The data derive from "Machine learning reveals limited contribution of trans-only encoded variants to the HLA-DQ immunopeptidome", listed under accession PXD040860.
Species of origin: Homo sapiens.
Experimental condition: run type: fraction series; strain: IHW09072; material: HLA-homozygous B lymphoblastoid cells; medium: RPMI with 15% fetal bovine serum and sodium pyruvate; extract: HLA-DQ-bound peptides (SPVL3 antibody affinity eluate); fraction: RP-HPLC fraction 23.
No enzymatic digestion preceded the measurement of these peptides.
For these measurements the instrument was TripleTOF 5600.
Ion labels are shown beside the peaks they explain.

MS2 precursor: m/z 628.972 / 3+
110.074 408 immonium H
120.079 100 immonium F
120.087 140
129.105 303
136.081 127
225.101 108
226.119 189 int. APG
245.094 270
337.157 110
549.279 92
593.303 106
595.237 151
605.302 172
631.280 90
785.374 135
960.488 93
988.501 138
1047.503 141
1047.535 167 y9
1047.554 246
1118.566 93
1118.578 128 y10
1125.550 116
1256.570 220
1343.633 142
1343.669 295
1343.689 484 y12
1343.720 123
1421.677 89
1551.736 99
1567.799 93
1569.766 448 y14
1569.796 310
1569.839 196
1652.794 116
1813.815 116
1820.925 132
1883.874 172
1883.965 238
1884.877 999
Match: APM[+15.9949]PEPQAPGRYFAHSI
Probability: 0.90
Theoretical neutral mass: 1883.8989 Da
Bonds covered: 4 of 16